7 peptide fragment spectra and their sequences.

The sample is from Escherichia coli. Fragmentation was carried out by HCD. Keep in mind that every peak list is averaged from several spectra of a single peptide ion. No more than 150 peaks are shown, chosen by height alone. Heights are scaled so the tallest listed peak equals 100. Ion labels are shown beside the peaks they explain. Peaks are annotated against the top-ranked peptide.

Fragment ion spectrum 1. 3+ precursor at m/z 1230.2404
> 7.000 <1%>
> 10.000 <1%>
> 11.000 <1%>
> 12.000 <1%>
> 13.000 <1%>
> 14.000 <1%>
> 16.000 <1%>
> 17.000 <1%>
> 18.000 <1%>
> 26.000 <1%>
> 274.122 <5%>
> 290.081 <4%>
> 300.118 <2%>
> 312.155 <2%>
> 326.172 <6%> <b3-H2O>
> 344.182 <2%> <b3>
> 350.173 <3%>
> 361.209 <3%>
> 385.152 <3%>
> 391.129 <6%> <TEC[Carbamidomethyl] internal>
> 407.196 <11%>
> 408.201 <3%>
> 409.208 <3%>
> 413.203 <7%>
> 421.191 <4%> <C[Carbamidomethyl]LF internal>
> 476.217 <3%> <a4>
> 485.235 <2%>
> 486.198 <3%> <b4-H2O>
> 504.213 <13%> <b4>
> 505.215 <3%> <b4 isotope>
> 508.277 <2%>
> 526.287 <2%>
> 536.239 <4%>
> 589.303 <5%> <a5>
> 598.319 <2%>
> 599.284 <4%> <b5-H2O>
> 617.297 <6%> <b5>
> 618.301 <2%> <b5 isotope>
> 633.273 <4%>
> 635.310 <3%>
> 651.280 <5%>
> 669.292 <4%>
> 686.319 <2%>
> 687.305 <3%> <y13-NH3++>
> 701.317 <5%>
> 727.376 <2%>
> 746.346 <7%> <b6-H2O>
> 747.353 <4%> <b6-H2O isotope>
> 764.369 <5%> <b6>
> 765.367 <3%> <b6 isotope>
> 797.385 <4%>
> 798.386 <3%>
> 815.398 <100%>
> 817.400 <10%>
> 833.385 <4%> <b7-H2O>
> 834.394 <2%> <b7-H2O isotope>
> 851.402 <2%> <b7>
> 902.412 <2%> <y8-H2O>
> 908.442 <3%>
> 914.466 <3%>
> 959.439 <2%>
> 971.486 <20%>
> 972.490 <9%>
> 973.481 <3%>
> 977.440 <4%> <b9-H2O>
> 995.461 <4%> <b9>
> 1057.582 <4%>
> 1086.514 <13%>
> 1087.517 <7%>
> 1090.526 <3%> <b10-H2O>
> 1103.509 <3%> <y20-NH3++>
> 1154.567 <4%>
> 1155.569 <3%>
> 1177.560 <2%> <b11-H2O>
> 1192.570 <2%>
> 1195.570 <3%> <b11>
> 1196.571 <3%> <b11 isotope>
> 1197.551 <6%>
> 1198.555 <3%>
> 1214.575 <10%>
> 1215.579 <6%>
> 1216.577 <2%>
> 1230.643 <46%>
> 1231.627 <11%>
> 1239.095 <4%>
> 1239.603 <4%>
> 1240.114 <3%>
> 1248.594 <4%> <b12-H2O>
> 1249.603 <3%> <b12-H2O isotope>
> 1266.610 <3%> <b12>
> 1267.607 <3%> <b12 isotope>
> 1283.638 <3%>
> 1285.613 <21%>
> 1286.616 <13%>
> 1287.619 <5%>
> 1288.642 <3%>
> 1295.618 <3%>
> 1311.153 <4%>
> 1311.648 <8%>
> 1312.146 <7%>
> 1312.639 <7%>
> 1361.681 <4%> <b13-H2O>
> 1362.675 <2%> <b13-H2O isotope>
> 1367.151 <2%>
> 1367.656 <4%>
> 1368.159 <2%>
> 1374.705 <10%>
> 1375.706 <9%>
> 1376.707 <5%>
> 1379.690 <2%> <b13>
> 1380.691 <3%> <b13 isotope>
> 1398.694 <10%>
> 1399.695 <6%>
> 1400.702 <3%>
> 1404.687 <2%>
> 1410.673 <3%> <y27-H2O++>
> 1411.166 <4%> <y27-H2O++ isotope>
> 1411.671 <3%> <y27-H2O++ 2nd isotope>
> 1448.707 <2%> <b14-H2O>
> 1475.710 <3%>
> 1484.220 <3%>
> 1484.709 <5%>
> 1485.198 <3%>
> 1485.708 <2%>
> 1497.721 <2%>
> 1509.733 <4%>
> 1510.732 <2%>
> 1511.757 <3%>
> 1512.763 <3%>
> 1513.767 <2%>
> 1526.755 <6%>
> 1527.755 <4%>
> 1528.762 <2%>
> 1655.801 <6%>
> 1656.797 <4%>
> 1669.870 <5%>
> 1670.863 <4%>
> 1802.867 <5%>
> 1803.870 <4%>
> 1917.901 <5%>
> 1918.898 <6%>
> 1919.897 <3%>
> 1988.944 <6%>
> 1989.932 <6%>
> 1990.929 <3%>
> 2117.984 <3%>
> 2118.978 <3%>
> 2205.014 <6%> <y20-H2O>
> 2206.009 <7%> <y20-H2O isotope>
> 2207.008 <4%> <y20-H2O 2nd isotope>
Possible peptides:
  ITEC[Carbamidomethyl]LFSGSLSALSEADFEQLAQDGVPMVEMEKG (90%)
Formula: C158H250N38O57S3

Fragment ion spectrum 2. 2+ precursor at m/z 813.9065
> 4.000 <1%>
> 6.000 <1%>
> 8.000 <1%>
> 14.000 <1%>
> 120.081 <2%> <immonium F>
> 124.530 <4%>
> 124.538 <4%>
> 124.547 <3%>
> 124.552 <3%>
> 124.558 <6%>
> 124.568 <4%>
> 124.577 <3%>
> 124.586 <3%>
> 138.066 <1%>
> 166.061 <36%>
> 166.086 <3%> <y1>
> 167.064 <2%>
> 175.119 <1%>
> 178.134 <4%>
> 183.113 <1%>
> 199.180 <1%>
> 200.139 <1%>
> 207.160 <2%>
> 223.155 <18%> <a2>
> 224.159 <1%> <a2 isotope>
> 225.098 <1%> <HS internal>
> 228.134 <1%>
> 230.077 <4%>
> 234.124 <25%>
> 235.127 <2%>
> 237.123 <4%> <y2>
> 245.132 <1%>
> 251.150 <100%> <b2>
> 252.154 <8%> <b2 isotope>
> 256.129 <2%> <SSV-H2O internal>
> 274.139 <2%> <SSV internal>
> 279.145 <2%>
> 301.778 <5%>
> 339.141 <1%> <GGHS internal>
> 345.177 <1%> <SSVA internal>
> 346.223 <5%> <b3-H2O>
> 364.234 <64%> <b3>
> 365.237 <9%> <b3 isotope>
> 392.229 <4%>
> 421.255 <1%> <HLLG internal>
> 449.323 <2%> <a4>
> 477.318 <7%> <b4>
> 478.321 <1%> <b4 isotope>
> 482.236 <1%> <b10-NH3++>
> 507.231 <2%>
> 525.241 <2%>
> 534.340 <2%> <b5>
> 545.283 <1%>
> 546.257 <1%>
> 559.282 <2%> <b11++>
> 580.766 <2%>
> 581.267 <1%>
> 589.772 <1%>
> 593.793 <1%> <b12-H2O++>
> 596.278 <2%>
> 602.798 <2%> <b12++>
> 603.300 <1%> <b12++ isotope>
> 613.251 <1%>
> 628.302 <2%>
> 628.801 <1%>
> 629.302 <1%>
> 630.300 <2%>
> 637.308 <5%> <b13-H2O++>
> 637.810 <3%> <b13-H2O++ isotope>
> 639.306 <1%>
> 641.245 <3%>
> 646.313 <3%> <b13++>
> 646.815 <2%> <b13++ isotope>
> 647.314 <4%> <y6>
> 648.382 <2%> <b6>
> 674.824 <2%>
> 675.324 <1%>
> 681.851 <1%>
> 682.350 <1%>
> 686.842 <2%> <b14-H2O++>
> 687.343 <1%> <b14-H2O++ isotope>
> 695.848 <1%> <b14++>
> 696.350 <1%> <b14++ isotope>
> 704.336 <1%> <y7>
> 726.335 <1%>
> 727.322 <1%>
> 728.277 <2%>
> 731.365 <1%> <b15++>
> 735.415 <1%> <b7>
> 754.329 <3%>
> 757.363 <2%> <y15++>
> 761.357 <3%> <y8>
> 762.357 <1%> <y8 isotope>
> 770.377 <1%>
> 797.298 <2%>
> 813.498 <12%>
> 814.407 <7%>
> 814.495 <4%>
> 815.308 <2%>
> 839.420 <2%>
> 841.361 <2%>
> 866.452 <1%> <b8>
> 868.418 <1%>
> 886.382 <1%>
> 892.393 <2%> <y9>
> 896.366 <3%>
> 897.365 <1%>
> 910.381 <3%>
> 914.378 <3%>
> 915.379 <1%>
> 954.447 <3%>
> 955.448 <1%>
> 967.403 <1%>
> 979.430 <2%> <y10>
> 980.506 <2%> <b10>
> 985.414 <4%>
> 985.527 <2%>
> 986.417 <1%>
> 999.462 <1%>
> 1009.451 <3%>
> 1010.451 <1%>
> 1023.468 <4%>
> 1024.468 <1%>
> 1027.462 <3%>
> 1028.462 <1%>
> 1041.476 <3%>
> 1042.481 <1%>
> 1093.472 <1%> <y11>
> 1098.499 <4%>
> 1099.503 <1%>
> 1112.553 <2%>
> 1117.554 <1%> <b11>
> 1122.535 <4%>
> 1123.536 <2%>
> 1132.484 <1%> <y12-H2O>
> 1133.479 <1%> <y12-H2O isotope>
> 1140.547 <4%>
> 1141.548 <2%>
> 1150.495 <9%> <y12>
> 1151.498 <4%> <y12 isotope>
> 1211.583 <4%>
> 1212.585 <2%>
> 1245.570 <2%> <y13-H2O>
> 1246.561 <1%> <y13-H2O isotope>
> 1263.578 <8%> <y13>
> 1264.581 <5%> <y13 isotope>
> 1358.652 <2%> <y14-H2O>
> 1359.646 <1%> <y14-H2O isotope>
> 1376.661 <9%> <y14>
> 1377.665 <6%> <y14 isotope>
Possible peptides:
  IHLLGNSMGGHSSVAF (99%)
Formula: C71H111N21O21S

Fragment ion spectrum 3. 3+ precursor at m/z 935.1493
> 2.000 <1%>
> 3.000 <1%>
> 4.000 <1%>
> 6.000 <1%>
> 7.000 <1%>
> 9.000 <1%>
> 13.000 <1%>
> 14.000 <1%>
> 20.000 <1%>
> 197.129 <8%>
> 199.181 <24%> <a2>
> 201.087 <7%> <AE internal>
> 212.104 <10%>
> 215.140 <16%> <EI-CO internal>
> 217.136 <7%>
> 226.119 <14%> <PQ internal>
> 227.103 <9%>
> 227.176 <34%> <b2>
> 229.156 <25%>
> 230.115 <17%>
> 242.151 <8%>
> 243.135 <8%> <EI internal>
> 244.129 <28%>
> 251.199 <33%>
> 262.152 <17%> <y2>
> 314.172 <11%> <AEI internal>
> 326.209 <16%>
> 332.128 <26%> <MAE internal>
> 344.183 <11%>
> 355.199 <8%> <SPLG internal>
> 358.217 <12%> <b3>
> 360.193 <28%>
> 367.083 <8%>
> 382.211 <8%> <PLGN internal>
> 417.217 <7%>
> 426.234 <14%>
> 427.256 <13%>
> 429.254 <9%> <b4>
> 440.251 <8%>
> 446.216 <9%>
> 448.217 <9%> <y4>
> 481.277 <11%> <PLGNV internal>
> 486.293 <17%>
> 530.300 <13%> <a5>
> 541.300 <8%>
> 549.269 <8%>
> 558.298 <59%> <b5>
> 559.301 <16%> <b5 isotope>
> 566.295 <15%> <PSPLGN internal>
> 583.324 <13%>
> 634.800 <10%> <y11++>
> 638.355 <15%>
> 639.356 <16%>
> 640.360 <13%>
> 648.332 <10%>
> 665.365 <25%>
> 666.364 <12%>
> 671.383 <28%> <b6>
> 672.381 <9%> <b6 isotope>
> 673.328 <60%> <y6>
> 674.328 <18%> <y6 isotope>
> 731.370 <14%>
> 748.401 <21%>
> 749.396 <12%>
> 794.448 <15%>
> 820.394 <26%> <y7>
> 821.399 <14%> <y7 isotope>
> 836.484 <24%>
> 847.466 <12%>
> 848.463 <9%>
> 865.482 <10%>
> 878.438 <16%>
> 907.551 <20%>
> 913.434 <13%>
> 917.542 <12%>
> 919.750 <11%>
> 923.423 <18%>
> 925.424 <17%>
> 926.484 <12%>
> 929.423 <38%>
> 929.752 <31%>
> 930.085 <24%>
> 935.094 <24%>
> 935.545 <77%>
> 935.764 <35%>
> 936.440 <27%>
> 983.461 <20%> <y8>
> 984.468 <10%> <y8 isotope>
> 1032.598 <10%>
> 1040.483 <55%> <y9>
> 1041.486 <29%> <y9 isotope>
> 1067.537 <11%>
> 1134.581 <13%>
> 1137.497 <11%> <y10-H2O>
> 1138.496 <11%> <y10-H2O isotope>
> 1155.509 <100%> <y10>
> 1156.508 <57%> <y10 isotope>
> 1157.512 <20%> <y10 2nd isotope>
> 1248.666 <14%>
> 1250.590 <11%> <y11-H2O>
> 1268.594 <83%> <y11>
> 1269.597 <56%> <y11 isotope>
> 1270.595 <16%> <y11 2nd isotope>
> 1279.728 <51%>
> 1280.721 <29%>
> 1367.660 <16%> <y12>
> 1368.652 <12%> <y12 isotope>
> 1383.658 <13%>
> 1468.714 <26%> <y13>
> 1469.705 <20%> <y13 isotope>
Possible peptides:
  IIMAEIPSPLGNVTVIN[Deamidated]GYFPQGESR (99%)
Formula: C126H199N31O39S

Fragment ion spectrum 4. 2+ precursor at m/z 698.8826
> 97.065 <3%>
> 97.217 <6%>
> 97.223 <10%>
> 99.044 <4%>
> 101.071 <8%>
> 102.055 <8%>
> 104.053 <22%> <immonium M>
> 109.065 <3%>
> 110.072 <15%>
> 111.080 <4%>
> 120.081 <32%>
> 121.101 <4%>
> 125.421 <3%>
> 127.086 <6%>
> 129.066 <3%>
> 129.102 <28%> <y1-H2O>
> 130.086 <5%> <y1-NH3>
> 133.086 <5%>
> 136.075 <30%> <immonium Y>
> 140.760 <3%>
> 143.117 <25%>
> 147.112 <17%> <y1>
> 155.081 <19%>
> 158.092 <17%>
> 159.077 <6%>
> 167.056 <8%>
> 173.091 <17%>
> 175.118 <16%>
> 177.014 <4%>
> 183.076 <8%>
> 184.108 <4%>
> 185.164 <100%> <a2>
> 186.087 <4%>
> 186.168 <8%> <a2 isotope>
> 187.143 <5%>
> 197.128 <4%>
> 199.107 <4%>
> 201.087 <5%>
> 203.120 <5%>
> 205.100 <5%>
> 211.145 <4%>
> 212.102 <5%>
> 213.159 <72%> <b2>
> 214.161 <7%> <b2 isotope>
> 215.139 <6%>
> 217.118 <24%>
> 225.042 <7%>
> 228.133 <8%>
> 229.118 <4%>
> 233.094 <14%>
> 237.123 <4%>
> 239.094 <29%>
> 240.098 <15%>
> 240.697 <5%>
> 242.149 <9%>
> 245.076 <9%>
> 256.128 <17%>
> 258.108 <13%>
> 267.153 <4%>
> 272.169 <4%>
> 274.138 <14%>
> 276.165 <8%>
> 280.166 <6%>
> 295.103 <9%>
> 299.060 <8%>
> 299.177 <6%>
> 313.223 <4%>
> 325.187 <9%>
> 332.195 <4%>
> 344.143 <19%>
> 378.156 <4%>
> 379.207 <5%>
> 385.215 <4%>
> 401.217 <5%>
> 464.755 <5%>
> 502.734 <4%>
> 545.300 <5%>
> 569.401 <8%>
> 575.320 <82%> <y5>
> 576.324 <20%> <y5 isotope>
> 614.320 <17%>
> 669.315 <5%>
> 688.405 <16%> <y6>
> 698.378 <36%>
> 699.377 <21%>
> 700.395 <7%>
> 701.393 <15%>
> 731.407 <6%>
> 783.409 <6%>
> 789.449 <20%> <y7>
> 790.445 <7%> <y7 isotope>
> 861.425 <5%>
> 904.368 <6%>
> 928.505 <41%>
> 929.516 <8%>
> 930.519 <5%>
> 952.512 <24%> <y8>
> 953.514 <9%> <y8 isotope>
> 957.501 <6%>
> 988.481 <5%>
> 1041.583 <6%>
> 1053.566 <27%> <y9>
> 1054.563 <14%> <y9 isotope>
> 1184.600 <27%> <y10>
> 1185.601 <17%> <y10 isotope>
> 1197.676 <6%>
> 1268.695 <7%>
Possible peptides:
  IVMTYTLPSLMK (99%)
Formula: C64H109N13O17S2

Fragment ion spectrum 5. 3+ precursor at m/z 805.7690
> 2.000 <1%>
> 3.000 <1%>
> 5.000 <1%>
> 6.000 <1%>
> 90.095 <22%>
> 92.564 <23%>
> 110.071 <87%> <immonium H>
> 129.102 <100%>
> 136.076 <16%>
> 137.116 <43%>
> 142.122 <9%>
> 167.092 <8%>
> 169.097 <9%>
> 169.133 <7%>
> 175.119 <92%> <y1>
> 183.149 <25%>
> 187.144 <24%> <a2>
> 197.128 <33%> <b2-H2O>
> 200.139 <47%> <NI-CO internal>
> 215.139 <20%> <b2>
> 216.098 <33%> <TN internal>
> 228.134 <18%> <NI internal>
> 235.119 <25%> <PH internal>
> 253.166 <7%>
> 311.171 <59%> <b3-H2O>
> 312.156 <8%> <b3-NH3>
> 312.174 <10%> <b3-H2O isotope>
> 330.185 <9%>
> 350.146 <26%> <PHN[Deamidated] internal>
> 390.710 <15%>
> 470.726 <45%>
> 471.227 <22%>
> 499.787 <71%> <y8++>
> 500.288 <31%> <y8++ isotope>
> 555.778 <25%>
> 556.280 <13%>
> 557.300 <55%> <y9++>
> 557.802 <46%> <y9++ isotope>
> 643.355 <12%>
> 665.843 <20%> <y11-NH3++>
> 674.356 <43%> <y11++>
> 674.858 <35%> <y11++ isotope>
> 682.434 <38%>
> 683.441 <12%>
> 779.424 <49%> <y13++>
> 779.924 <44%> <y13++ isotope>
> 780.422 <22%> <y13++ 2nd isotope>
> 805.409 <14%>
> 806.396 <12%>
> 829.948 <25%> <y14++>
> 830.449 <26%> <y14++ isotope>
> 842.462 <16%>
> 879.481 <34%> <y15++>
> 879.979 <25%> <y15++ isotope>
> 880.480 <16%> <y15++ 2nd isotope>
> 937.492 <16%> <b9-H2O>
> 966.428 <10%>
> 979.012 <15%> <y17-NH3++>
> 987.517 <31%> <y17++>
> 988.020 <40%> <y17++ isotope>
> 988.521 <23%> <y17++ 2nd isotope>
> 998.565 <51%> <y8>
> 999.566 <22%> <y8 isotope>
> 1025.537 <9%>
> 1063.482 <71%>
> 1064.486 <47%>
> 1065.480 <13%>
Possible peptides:
  ITNITDVTPIPHN[Deamidated]GC[Carbamidomethyl]RPPKKR (90%)
Formula: C104H175N33O31S

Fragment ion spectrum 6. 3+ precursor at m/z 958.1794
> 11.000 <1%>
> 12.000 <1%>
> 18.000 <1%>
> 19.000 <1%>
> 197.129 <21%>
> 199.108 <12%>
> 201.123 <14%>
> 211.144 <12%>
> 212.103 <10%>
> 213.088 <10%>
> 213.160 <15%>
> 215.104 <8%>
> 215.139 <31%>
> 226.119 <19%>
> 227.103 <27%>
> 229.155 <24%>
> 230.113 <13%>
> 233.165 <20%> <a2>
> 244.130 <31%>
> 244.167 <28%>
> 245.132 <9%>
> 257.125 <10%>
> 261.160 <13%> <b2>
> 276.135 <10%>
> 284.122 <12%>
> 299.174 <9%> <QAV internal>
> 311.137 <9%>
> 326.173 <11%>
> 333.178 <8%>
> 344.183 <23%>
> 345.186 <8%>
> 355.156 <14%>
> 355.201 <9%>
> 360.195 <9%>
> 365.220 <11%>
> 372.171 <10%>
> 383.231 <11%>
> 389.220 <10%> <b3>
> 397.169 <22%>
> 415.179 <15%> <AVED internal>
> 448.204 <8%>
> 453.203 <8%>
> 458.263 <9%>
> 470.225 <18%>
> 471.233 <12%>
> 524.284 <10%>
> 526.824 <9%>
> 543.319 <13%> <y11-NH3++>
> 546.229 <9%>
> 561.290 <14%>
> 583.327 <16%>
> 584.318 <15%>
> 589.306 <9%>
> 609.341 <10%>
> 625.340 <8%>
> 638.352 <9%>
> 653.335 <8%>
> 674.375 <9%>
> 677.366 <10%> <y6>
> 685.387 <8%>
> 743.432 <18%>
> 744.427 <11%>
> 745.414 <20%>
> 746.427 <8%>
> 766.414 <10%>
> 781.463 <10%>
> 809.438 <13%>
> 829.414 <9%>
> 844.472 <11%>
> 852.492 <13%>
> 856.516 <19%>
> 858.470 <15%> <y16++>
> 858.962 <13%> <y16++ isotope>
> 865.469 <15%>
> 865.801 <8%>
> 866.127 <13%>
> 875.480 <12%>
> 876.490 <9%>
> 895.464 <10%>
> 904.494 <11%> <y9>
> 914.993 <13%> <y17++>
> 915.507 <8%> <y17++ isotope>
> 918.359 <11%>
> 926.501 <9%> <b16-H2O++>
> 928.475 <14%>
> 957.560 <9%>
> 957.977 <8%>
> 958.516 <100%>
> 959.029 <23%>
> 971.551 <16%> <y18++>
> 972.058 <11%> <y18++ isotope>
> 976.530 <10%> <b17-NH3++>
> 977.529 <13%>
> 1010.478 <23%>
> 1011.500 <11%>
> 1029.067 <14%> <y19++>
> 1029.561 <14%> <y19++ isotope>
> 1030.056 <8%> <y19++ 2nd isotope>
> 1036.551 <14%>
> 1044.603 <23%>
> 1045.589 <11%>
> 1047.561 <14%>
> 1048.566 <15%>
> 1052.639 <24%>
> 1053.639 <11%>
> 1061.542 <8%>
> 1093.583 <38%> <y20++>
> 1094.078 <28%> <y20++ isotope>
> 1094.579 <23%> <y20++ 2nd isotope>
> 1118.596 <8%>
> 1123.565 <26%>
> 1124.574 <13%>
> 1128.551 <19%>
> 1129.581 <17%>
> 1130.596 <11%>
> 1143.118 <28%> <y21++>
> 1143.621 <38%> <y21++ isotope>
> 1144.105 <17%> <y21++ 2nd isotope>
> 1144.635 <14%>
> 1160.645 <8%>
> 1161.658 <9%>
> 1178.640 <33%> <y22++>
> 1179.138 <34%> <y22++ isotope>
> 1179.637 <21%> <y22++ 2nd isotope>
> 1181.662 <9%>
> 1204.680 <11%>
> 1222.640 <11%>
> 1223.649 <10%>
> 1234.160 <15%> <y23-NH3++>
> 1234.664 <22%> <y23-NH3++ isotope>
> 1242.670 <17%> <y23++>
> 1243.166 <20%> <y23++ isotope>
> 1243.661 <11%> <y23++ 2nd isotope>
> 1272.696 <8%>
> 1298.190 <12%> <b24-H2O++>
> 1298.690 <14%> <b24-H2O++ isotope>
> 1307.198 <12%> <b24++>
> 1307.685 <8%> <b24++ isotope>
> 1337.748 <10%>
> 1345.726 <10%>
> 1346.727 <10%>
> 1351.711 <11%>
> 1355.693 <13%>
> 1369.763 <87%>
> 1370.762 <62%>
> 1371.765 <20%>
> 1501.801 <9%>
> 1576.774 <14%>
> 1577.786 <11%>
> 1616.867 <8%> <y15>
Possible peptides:
  IFQQAVEDLIVENDRVVGAVTQMGLK (90%)
Formula: C126H210N34O40S

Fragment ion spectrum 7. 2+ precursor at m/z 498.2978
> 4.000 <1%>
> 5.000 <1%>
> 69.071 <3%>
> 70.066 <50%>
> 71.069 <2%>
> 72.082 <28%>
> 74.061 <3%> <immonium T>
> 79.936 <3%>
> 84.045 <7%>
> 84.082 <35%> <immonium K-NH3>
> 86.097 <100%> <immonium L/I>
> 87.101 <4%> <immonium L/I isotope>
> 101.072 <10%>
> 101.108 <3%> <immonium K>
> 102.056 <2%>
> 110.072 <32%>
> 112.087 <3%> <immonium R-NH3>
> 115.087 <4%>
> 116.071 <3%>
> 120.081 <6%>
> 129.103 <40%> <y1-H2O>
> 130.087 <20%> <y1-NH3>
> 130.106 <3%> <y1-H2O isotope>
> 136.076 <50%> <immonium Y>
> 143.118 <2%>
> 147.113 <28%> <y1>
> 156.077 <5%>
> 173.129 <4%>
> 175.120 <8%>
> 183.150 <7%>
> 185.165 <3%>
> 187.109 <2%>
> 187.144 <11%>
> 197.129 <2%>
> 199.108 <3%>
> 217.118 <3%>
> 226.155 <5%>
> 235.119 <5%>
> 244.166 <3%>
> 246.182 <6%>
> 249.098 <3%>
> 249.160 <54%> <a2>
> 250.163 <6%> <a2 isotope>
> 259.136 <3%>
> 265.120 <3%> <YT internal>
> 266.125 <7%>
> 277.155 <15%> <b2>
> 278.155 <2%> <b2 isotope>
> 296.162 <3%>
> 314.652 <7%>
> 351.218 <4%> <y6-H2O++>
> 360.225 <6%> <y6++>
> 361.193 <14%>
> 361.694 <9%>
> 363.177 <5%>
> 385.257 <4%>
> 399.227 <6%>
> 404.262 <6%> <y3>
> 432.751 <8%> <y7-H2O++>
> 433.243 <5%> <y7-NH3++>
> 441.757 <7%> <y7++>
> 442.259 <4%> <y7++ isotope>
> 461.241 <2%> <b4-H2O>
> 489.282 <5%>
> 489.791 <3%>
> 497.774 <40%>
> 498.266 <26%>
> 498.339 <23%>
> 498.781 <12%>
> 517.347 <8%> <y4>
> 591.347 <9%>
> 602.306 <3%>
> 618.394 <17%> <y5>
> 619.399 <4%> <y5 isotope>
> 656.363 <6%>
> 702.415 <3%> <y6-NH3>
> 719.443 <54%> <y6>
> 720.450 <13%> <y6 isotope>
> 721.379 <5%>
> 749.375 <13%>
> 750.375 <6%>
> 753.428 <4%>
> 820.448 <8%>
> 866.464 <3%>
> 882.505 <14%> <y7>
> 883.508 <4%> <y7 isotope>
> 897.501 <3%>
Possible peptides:
  IYTTITRK (99%)
Formula: C45H78N12O13